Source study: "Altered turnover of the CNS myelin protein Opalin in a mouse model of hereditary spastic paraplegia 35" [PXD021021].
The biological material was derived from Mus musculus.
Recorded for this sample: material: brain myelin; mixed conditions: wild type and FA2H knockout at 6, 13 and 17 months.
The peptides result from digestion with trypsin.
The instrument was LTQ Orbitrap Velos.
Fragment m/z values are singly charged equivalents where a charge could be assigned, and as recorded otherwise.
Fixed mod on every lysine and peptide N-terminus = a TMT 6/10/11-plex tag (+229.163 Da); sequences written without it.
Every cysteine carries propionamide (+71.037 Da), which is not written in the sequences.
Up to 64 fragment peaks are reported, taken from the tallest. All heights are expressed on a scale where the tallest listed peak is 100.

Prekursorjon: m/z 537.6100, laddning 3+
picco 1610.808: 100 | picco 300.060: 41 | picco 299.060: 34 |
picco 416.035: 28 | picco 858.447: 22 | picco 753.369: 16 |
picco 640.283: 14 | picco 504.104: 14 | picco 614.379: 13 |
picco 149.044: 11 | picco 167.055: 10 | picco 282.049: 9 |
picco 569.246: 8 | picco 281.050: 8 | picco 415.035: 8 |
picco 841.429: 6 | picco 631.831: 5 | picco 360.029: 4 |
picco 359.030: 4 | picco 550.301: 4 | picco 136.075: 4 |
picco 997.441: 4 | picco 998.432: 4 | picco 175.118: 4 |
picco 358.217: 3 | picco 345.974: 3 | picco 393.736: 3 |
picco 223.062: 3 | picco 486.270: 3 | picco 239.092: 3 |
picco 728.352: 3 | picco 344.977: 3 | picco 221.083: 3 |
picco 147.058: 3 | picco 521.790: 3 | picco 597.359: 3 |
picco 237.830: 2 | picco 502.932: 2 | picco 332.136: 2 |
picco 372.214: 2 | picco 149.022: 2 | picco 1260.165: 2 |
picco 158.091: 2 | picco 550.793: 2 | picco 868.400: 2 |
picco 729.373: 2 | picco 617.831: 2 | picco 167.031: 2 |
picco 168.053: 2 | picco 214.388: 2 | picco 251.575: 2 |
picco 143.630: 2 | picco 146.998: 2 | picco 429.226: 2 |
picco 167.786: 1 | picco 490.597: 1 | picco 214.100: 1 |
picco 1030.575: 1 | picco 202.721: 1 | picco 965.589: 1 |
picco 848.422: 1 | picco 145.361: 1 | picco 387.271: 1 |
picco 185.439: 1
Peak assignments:
| m/z | ion |
|---|---|
| 175.12 | y1+ |
| 569.25 | y4+ |
| 640.28 | y5+ |
| 753.37 | y6+ |
| 868.40 | y7+ |
| 997.44 | y8+ |
| 614.38 | b3+ |
| 372.21 | b4++ |
| 858.45 | b5+ |
| 486.27 | b6++ |
| 521.79 | b7++ |
| 550.30 | b8++ |
| 631.83 | b9++ |
| 158.09 | y1-NH3+ |
| 332.14 | y2-NH3+ |
| 597.36 | b3-NH3+ |
| 841.43 | b5-NH3+ |
| 1610.81 | precursor+ |
| 136.08 | imm(Y) |
ID: RLDEDLAGYCR (confidence 99%)
Mods: only the fixed ones | Calculated mass: 1609.8085 Da | Cleavages seen: 8 of 10 | Taxon: Mus musculus | Neutral mass: 1609.808 Da